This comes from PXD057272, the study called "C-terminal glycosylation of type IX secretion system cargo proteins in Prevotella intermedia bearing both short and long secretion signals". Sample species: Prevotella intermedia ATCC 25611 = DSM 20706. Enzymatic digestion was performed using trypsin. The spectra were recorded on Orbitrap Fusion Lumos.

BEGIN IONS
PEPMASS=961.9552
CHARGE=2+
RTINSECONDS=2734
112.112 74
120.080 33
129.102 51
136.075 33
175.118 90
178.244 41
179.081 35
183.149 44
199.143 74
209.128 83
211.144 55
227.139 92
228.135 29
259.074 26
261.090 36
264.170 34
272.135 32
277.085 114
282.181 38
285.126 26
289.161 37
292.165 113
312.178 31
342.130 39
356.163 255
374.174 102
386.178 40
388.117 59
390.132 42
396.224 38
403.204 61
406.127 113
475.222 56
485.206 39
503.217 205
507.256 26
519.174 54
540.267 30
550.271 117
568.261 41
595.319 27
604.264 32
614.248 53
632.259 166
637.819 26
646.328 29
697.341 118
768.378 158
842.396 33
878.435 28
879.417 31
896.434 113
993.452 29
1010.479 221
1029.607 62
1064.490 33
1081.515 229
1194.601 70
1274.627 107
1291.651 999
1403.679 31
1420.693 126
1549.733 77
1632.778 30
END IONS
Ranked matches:
* (+26.02)-ISM(+15.99)EEPLANQAFFNNR: good, 85%
Share of listed intensity explained: 87%
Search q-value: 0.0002
Neutral mass: 1921.896 Da
Order not shown by the fragments: I1-S2
Marked peaks:
  175.118 y1
  289.161 y2
  403.204 y3
  550.271 y4
  697.341 y5
  768.378 y6
  896.434 y7
  1010.479 y8
  1081.515 y9
  1194.601 y10
  1291.651 y11
  646.328 y11^2+
  1420.693 y12
  1549.733 y13
  227.139 b2
  374.174 b3
  503.217 b4
  632.259 b5
  842.396 b7
  272.135 y2-NH3
  386.178 y3-NH3
  879.417 y7-NH3
  993.452 y8-NH3
  1064.490 y9-NH3
  1274.627 y11-NH3
  637.819 y11-NH3^2+
  1403.679 y12-NH3
  1632.778 y14-CH4SO
  209.128 b2-H2O
  356.163 b3-H2O
  485.206 b4-H2O
  568.261 b5-CH4SO
  614.248 b5-H2O
  112.112 a1
  199.143 a2
  475.222 a4
  604.264 a5
  183.149 PL-CO internal
  211.144 PL internal
  259.074 M(+15.99)E-H2O internal
  277.085 M(+15.99)E internal
  282.181 PLA internal
  388.117 M(+15.99)EE-H2O internal
  396.224 PLAN internal
  406.127 M(+15.99)EE internal
  595.319 PLANQA internal
  120.080 F immonium